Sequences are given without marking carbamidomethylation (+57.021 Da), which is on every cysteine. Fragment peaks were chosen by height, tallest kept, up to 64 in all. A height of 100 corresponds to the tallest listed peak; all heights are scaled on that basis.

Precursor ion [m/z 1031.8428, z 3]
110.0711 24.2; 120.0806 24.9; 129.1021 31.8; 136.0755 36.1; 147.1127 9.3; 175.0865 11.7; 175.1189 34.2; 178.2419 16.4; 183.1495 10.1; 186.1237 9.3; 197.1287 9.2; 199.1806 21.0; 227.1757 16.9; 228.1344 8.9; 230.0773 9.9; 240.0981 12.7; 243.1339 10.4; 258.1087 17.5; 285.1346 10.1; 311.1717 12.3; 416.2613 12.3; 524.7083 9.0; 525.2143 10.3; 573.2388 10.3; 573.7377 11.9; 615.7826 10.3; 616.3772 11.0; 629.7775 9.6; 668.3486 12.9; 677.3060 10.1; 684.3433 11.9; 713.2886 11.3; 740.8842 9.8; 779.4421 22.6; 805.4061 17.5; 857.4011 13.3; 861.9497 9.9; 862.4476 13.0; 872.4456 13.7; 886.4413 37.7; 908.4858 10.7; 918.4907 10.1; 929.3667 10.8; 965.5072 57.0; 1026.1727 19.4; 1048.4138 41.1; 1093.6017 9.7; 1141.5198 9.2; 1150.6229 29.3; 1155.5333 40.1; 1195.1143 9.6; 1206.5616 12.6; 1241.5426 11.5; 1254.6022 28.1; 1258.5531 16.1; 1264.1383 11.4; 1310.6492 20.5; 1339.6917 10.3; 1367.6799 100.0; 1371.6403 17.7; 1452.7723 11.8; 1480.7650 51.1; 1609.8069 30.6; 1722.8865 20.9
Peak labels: y(1) at 175.1189, y(4) at 416.2613, y(6) at 616.3772, y(7) at 779.4421, y(8) at 908.4858, y(9) at 965.5072, y(10) at 1093.6017, y(11) at 1150.6229, y(12) at 1310.6492, y(13) at 1367.6799, y(13)++ at 684.3433, y(14) at 1480.7650, y(14)++ at 740.8842, y(15) at 1609.8069, y(15)++ at 805.4061, y(16) at 1722.8865, y(16)++ at 861.9497, y(17)++ at 918.4907, y(22)++ at 1195.1143, b(2) at 258.1087, b(8) at 1048.4138, b(8)++ at 524.7083, b(9)++ at 573.2388, b(10) at 1258.5531, b(10)++ at 629.7775, b(11) at 1371.6403, b(2)-H2O at 240.0981, precursor-NH3+++ at 1026.1727, int(GK) at 186.1237, int(II-CO) at 199.1806, int(II) at 227.1757, int(ND) at 230.0773, int(LE) at 243.1339, int(FH) at 285.1346, H immonium at 110.0711, F immonium at 120.0806, Y immonium at 136.0755, b(8)++ isotope at 525.2143, b(9)++ isotope at 573.7377, y(16)++ isotope at 862.4476
Proposed peptide: EQYFHNDNPIILELGCGKGEYTVGLAR
Certainty: almost certain
Chemical formula: C137H209N37O43S; Monoisotopic mass: 3092.5026 Da; Share of listed intensity explained: 69%; Bonds covered: 18 of 26; From protein: tRNA (guanine-N(7)-)-methyltransferase (trmB, A0A2D3N998); Residues: 39-65; Species: Prevotella intermedia; Measured neutral mass: 3092.507 Da

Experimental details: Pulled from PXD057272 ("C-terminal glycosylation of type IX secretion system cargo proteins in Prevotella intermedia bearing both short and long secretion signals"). Source organism: Prevotella intermedia ATCC 25611 = DSM 20706. Conditions of this sample: strain: ATCC 25611; medium: brain-heart infusion and tryptic soy broth with hemin, vitamin K and cysteine; time: 24 h growth. The proteins had been digested by trypsin. Measured on Orbitrap Fusion Lumos.